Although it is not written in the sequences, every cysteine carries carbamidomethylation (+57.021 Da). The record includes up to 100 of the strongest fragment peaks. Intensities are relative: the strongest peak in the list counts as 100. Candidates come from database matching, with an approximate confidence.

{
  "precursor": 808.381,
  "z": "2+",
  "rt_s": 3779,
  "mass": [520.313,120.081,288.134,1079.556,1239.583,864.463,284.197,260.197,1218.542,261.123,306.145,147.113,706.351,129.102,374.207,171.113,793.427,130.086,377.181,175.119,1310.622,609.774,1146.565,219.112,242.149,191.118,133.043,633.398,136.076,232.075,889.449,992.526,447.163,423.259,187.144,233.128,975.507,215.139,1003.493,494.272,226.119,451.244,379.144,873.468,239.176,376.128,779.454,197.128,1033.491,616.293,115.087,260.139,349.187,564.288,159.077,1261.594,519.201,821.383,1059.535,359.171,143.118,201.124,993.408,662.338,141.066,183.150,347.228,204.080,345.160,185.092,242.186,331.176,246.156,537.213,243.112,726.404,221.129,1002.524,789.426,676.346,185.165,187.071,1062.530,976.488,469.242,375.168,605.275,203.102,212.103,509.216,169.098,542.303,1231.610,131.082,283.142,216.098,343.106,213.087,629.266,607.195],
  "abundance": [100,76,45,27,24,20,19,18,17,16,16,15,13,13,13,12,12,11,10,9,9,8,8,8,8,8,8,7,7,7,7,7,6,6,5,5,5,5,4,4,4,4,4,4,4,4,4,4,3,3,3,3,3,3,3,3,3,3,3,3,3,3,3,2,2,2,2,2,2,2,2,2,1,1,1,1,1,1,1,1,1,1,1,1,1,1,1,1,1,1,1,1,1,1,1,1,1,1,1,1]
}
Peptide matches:
1. GTFACSQACIPYLK (prob. 0.99)
Modifications: only the fixed ones
Monoisotopic mass: 1614.7534 Da
Matched intensity: 70%
Bond coverage: 12 of 13
Source protein: Oxidoreductase, short chain dehydrogenase/reductase family (MXAN_7310, Q1CW00)
Protein positions: 124-137
Neutral mass: 1614.747 Da
Order not fixed by the main ion series: G1-T2
Ions assigned: 147.113 is y1 | 260.197 is y2 | 423.259 is y3 | 520.313 is y4 | 633.398 is y5 | 793.427 is y6 | 864.463 is y7 | 992.526 is y8 | 1079.556 is y9 | 1239.583 is y10 | 1310.622 is y11 | 159.077 is b2 | 306.145 is b3 | 377.181 is b4 | 537.213 is b5 | 129.102 is y1-18 | 130.086 is y1-17 | 242.186 is y2-18 | 1062.530 is y9-17 | 141.066 is b2-18 | 288.134 is b3-18 | 359.171 is b4-18 | 519.201 is b5-18 | 131.082 is a2 | 349.187 is a4 | 509.216 is a5 | 191.118 is internal FA-28 | 204.080 is internal AC-28 | 216.098 is internal SQ | 219.112 is internal FA | 232.075 is internal AC | 233.128 is internal PY-28 | 261.123 is internal PY | 345.160 is internal ACI | 374.207 is internal IPY | 376.128 is internal CSQ | 379.144 is internal FAC | 447.163 is internal ACSQ | 120.081 is imm. F | 133.043 is imm. C(cam) | 136.076 is imm. Y

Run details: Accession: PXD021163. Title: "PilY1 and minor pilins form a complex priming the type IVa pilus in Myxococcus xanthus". The sample was obtained from Myxococcus xanthus DK 1622. Conditions of this sample: strain: DK1622 derivative. Peptides were generated by digestion with trypsin. Recorded on Q Exactive.